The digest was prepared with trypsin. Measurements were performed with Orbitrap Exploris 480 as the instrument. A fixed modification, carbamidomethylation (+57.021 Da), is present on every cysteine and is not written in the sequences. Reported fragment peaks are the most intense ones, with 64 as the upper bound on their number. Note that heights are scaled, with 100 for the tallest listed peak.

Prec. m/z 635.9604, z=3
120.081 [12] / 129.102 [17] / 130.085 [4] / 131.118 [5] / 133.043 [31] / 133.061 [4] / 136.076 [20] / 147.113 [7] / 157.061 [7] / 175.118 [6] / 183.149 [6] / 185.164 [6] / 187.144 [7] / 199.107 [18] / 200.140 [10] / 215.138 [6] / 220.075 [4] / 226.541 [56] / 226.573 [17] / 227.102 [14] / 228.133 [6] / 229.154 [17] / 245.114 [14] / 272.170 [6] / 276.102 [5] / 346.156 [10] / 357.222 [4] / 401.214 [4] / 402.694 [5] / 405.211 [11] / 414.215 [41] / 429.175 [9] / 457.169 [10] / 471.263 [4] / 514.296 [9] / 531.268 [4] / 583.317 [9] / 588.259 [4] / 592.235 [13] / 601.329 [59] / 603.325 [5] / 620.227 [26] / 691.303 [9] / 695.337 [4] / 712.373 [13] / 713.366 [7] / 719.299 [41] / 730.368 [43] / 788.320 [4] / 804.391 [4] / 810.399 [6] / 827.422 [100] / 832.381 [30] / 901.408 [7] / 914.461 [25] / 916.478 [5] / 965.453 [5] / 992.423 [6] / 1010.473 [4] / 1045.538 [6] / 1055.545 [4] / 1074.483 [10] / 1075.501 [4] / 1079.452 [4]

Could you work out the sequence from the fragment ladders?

Precursor record: m/z 635.9604 | charge 3+ | neutral mass 1904.859 Da.

y ladder (C-terminus first), start = water + proton (19.018):
y2 245.114: +226.096 = a mass that would fit E + P
y3 401.214: +156.100 = R
y4 514.296: +113.082 = L/I
y5 601.329: +87.033 = S
y6 730.368: +129.039 = E
y7 827.422: +97.054 = P
y8 914.461: +87.039 = S
y9 1074.483: +160.022 = C(+57.02)
Last y ion to MH+: 831.38 = a gap, not read here

b ions: N-terminus first, starting mass one proton (1.007):
b? 457.169: +456.162 = a gap, not read here
b? 620.227: +163.058 = Y
b? 719.299: +99.072 = V
b? 832.381: +113.082 = L/I
b? 992.423: +160.042 = C(+57.02)
b? 1079.452: +87.029 = S

Together the steps give [456.162]YVLCSPESLR[226.096], with each open stretch written as its mass. L is written for L/I.

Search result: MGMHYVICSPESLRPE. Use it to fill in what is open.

456.162 Da is MGMH, whose residues add up to 456.161.
226.096 Da is PE, whose residues add up to 226.095.
Its calculated mass is 1904.858 Da, and the precursor gives 1904.859.

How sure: 99%
Peak labels: imm. C(cam) at 133.043, imm. Y at 136.076, y2-H2O at 227.102, y2 at 245.114, int SLR at 357.222, y3 at 401.214, y7-H2O++ at 405.211, y7++ at 414.215, a4 at 429.175, b4 at 457.169, y4 at 514.296, y5-H2O at 583.317, a5 at 592.235, y5 at 601.329, b5 at 620.227, a6 at 691.303, y6-H2O at 712.373, b6 at 719.299, y6 at 730.368, a7 at 804.391, y7-NH3 at 810.399, y7 at 827.422, b7 at 832.381, y8 at 914.461, b8 at 992.423, y9 at 1074.483, b9 at 1079.452